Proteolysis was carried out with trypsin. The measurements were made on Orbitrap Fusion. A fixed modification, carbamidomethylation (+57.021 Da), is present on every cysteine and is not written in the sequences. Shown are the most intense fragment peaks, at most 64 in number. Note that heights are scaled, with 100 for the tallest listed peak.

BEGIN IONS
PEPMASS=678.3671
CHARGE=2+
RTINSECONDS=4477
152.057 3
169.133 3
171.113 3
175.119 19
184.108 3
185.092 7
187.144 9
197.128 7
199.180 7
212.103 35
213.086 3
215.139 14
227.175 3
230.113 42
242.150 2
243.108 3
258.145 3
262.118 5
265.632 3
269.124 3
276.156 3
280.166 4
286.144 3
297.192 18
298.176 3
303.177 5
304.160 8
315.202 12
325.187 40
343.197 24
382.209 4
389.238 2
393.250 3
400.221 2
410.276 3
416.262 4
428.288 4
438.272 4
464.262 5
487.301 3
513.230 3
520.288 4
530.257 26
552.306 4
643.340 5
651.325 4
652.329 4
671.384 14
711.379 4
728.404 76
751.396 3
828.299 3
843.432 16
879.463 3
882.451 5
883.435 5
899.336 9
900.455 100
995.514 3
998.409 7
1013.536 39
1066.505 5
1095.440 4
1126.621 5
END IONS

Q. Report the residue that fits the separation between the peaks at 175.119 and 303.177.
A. The gap equals 128.058 and corresponds to glutamine (Q), which has a residue mass of 128.059.

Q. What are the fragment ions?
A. 171.113 internal-IG, 175.119 y1, 185.092 internal-PS, 187.144 internal-TL-CO, 197.128 internal-TL-H2O, 199.180 internal-LI-CO, 212.103 b3-H2O, 215.139 internal-TL, 227.175 internal-LI, 230.113 b3, 242.150 internal-LQ, 303.177 y2, 315.202 a4, 325.187 b4-H2O, 343.197 b4, 400.221 internal-SALQ, 416.262 y3, 438.272 b5-H2O, 487.301 y4, 671.384 y6, 711.379 y7-NH3, 728.404 y7, 843.432 y8, 882.451 y9-H2O, 883.435 y9-NH3, 900.455 y9, 1013.536 y10, 1126.621 y11

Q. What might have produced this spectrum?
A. GATLIGDGPSALQR (0.99)
Probable co-eluting peptide: TDETHDEAVFNQIPEER [z=3] - 304.160 y2, 530.257 y4, 643.340 y5, 828.299 b7, 899.336 b8, 998.409 b9